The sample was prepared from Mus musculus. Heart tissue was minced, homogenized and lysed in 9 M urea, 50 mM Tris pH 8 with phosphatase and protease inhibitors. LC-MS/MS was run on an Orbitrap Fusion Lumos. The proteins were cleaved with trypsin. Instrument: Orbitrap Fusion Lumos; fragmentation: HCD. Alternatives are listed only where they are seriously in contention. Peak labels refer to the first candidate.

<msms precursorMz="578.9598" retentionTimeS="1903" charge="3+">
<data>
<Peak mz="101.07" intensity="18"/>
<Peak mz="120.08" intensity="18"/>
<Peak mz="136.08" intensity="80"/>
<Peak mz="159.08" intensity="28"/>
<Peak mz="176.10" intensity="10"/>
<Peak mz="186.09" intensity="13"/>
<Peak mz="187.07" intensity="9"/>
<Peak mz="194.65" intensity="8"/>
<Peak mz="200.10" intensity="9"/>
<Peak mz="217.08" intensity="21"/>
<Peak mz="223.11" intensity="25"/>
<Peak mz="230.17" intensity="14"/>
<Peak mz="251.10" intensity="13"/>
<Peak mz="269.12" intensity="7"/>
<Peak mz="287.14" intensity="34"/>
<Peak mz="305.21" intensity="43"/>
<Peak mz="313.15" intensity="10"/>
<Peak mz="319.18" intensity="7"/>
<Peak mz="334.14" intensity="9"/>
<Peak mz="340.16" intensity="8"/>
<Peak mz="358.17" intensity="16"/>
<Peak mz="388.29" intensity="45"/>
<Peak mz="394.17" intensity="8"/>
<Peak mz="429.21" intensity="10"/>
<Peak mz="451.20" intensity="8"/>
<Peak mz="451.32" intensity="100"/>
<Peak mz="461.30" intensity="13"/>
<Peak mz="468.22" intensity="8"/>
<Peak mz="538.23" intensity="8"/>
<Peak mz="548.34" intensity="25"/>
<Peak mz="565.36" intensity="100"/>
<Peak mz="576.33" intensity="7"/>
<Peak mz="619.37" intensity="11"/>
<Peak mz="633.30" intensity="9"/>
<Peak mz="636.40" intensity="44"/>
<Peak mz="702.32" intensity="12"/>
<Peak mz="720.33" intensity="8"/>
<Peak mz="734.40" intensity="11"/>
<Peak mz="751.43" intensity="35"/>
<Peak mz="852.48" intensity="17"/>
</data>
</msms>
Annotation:
immonium Q 101.07
immonium F 120.08
immonium Y 136.08
b2+ 159.08
int(GQ) 186.09
int(DA) 187.07
int(QA) 200.10
int(TD) 217.08
int(SY-CO) 223.11
int(SY) 251.10
b3-H2O+ 269.12
b3+ 287.14
tag ion 305.21
b4-H2O+ 340.16
b4+ 358.17
b5+ 429.21
y1+ 451.32
b6-H2O+ 468.22
y2-NH3+ 548.34
y2+ 565.36
y3-NH3+ 619.37
b7+ 633.30
y3+ 636.40
b8-H2O+ 702.32
b8+ 720.33
y4-NH3+ 734.40
y4+ 751.43
y5+ 852.48
Suggested sequence: TGQAAGFSYTDANK(tmtpro) - 99%
PTMs: a TMTpro tag on K14
Formula: C69[13C]7H116N18[15N]2O26
Theoretical neutral mass: 1733.8545 Da
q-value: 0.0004
Taxon: Mus musculus
Order taken from the database: T1-G2, G6-F7